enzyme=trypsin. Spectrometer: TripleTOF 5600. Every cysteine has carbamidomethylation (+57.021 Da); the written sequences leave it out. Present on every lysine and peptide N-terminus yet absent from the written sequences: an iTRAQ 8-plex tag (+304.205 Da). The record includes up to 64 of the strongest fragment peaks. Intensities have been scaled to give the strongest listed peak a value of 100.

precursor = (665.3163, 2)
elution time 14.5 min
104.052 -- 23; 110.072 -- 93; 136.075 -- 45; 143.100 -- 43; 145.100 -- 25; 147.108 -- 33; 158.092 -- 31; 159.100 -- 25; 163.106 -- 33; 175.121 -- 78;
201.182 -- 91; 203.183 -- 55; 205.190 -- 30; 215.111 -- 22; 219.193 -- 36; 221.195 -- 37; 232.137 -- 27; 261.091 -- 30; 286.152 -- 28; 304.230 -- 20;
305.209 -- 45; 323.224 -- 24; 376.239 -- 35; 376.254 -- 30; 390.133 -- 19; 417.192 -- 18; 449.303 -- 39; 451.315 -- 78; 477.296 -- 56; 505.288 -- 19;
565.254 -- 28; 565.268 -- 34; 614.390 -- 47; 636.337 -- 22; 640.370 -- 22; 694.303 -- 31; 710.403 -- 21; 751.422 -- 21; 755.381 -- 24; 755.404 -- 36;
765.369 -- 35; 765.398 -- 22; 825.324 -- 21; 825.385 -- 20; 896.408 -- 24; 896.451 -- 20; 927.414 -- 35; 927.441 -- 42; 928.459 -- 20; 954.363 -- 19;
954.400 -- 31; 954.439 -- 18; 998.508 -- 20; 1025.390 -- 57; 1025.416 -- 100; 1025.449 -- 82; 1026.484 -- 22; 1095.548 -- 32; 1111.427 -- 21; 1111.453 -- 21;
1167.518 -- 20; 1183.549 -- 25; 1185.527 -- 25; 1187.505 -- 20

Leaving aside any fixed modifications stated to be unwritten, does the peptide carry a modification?
The answer is no.

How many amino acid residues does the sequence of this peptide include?
Its length is 9 residues.

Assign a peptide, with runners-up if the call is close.
  AEMEMMAGR (0.99)

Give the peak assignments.
- 175.121: y1 +R
- 232.137: y2 +G
- 565.254: y5 +MMA
- 694.303: y6 +E
- 954.400: y8 +EM
- 376.254: b1 +A
- 505.288: b2 +E
- 636.337: b3 +M
- 765.369: b4 +E
- 896.408: b5 +M
- 158.092: y1-NH3
- 215.111: y2-NH3
- 286.152: y3-NH3
- 417.192: y4-NH3
- 477.296: a2
- 390.133: EME internal
- 104.052: imm(M)